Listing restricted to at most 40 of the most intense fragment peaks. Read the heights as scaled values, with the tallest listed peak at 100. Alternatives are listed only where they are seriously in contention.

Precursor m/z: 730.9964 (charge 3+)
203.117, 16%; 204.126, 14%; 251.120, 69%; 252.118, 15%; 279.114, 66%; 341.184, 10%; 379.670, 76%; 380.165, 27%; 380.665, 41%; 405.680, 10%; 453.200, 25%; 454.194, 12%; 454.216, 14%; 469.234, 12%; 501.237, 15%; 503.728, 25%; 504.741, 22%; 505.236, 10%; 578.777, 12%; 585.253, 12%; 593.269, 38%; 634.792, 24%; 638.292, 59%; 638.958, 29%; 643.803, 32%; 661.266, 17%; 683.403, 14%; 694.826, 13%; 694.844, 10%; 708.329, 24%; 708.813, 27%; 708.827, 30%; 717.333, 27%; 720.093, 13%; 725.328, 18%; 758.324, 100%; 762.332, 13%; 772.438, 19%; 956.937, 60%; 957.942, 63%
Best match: FMPDKQAFGYTFPC(+57.02)DGPGR
Match confidence: 90%
Modified residues: carbamidomethylation on C14 | Intensity explained: 66% | Observed mass: 2189.967 Da | Stretches of unproven order: F1-M2, P3-G9, D15-R19
Assignments: [(501.24, "y5"), (251.12, "y5++"), (661.27, "y6"), (758.32, "y7"), (379.67, "y7++"), (453.20, "y8++"), (503.73, "y9++"), (585.25, "y10++"), (956.94, "y17++"), (638.29, "y17+++"), (279.11, "b2"), (593.27, "b10++"), (643.80, "b11++"), (717.33, "b12++"), (634.79, "b11-H2O++"), (708.33, "b12-H2O++"), (708.81, "b12-NH3++"), (725.33, "precursor-NH3+++"), (341.18, "internal PDK"), (708.83, "b12-H2O++ isotope")]

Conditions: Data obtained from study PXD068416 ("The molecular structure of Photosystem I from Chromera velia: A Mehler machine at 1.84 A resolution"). Species: Chromera velia. Recorded for this sample: extract: in-gel tryptic digest. The proteins were cleaved with trypsin. These spectra were measured on timsTOF SCP.